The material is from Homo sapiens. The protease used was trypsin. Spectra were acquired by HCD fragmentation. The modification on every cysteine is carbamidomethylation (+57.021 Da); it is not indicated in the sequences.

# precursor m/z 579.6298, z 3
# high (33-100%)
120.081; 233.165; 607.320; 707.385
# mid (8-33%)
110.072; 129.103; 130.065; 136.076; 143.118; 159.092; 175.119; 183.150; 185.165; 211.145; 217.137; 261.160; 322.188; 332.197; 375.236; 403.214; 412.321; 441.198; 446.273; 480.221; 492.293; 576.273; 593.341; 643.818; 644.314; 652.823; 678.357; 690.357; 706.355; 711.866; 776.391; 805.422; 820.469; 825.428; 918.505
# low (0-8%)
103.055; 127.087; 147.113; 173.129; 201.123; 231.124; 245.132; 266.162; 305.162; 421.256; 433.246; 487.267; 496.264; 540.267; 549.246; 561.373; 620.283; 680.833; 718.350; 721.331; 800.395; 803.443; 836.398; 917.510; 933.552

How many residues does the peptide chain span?
16 residues.

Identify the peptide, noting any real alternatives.
FLATPPNGNFADAVFR
ID confidence: firm, 99%
Competing matches: n/a

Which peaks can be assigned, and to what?
175.119 is y1; 322.188 is y2; 421.256 is y3; 492.293 is y4; 607.320 is y5; 678.357 is y6; 825.428 is y7; 652.823 is y12^2; 261.160 is b2; 332.197 is b3; 433.246 is b4; 305.162 is y2-17; 643.818 is y12-18^2; 644.314 is y12-17^2; 233.165 is a2; 480.221 is internal-PPNGN; 120.081 is imm F

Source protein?
DnaJ homolog subfamily C member 13 (DNAJC13, O75165), residues 361 to 376.

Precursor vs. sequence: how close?
The expected m/z is 579.6300, making the error -0.4 ppm.